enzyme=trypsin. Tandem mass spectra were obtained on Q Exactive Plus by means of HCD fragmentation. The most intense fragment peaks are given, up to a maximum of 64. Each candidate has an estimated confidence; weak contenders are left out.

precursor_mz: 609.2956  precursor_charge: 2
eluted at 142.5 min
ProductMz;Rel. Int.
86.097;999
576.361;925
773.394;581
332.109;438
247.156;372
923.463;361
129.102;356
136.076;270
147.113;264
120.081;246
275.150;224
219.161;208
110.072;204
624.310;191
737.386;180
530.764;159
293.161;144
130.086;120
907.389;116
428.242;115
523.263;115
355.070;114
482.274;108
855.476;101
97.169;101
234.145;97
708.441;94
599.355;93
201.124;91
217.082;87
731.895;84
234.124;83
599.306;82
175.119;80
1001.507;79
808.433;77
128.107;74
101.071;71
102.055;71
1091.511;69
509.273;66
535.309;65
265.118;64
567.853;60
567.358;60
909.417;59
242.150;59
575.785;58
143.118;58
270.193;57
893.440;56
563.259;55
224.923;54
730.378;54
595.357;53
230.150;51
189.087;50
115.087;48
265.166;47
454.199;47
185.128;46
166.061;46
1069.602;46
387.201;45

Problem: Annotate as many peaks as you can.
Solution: [(175.12, "y(1)"), (563.26, "y(4)"), (773.39, "y(6)"), (387.20, "y(6)²⁺"), (1001.51, "y(8)"), (217.08, "b(2)"), (332.11, "b(3)"), (189.09, "a(2)"), (86.10, "imm. L/I")]

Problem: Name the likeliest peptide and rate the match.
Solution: TDDLPLDWSR
Match probability: 0.99